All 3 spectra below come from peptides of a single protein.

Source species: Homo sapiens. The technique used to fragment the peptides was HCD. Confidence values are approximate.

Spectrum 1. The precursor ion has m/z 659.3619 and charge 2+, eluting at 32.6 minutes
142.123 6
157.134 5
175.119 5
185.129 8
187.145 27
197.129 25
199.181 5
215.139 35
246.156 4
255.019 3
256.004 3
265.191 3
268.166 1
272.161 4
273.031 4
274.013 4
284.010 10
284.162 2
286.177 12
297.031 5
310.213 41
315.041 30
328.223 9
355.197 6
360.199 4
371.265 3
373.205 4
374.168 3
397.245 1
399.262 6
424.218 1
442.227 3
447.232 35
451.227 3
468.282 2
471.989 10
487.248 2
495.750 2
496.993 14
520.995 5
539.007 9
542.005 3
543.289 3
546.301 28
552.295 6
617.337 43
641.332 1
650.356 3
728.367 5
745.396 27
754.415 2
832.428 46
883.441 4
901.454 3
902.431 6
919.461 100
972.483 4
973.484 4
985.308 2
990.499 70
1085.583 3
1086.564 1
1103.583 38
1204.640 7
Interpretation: ITLASSQAVSNAR
Probability: 0.99
Labelled peaks: 157.134 is int(LA-CO), 175.119 is y1, 185.129 is int(LA), 187.145 is a2, 197.129 is b2-H2O, 215.139 is b2, 246.156 is y2, 268.166 is int(TLA-H2O), 272.161 is int(LAS), 286.177 is int(TLA), 310.213 is b3-H2O, 328.223 is b3, 360.199 is y3, 371.265 is a4, 373.205 is y7++, 374.168 is int(ASSQ), 399.262 is b4, 447.232 is y4, 451.227 is y9-H2O++, 468.282 is b5-H2O, 495.750 is y10++, 543.289 is y11-H2O++, 546.301 is y5, 552.295 is y11++, 617.337 is y6, 650.356 is prec-H2O++, 728.367 is y7-NH3, 745.396 is y7, 754.415 is b8-H2O, 832.428 is y8, 901.454 is y9-H2O, 902.431 is y9-NH3, 919.461 is y9, 972.483 is y10-H2O, 973.484 is y10-H2O isotope, 990.499 is y10, 1086.564 is y11-NH3, 1103.583 is y11, 1204.640 is y12

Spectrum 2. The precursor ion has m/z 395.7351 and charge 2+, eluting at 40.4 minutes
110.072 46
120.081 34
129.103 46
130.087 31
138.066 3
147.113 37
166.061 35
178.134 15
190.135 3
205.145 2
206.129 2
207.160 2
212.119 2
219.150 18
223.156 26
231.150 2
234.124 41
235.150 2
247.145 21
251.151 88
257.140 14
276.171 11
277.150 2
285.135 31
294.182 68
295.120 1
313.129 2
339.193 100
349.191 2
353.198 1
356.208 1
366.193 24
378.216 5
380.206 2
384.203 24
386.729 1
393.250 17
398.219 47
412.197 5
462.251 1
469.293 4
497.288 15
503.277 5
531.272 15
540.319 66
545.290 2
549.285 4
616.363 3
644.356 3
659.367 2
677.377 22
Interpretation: LHFVFK
Probability: 0.99
Labelled peaks: 110.072 is imm. H, 120.081 is imm. F, 129.103 is y1-H2O, 130.087 is y1-NH3, 147.113 is y1, 219.150 is int(FV-CO), 223.156 is a2, 247.145 is int(FV), 251.151 is b2, 257.140 is int(HF-CO), 276.171 is y2-H2O, 285.135 is int(HF), 294.182 is y2, 339.193 is y5++, 380.206 is b3-H2O, 384.203 is int(HFV), 386.729 is prec-H2O++, 393.250 is y3, 398.219 is b3, 469.293 is a4, 497.288 is b4, 531.272 is int(HFVF), 540.319 is y4, 616.363 is a5, 644.356 is b5, 677.377 is y5

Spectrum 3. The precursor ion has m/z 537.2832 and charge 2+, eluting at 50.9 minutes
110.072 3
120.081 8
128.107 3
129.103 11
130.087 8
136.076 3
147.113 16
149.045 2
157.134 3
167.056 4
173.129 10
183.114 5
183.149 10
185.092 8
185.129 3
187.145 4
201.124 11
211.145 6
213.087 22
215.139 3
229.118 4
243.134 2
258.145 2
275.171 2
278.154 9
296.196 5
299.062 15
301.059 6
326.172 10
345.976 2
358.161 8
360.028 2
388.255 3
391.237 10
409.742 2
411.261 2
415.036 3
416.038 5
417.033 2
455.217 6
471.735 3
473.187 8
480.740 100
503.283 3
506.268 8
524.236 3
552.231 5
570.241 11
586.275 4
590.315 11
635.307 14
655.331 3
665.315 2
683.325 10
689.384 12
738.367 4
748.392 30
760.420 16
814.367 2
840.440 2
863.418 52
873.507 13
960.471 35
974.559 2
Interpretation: LPDLEDLMK
Probability: 0.99
Labelled peaks: 129.103 is y1-H2O, 130.087 is y1-NH3, 147.113 is y1, 183.149 is a2, 185.092 is int(PD-CO), 201.124 is int(DL-CO), 211.145 is b2, 213.087 is int(PD), 215.139 is int(LE-CO), 229.118 is int(DL), 243.134 is int(LE), 278.154 is y2, 326.172 is b3, 358.161 is int(DLE), 391.237 is y3, 455.217 is int(PDLE), 471.735 is y8-H2O++, 473.187 is int(DLED), 480.740 is y8++, 506.268 is y4, 570.241 is int(PDLED), 635.307 is y5, 655.331 is a6, 665.315 is b6-H2O, 683.325 is b6, 748.392 is y6, 863.418 is y7, 960.471 is y8

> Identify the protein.
Glyoxalase domain-containing protein 4 (GLOD4, Q9HC38).

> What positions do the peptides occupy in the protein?
LHFVFK (7-12), ITLASSQAVSNAR (104-116), LPDLEDLMK (226-234).

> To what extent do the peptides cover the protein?
Together they cover 28 out of 313 residues (9%).